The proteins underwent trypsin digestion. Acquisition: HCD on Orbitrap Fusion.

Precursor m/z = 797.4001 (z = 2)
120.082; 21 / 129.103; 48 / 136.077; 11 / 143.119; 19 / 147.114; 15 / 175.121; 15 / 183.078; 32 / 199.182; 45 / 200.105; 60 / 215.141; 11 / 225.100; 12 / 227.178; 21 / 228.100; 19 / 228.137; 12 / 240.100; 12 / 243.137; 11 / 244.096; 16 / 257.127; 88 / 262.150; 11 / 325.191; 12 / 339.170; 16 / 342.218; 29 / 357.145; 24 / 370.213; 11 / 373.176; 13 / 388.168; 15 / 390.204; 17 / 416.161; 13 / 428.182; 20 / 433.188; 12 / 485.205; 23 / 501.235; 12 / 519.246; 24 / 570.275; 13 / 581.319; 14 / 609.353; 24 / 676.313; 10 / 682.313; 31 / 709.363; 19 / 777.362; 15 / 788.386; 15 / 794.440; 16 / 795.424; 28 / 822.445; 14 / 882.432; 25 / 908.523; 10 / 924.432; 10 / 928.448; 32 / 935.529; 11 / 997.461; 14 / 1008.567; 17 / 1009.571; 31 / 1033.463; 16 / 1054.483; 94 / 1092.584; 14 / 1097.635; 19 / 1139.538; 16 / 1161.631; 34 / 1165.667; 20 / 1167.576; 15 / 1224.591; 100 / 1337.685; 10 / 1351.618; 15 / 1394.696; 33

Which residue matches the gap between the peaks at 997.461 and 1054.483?
Difference 57.022, in line with glycine (G) (residue mass 57.021).

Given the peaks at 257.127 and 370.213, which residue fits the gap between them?
Taking the difference yields 113.086, in agreement with leucine or isoleucine (L/I), residue mass 113.084.

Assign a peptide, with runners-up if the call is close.
AQGIGIGDSIYEQDK
Probability: 99%

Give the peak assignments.
1224.591 y11; 1054.483 y9; 257.127 b3; 200.105 b2; 129.103 y1-H2O; 1394.696 y13; 183.078 b2-NH3; 682.313 y5; 342.218 a4; 882.432 y7; 519.246 y4; 390.204 y3; 244.096 internal-QD; 1167.576 y10; 147.114 y1; 997.461 y8; 373.176 y3-NH3; 228.137 internal-GIG; 240.100 b3-NH3; 501.235 y4-H2O; 370.213 b4; 136.077 immonium Y; 1337.685 y12
Probably mixed in: FGGGNPELLTQM[Oxidation]VSK/2 at m/z 797.41, with 433.188 b5; 709.363 y6; 822.445 y7; 935.529 y8; 1161.631 y10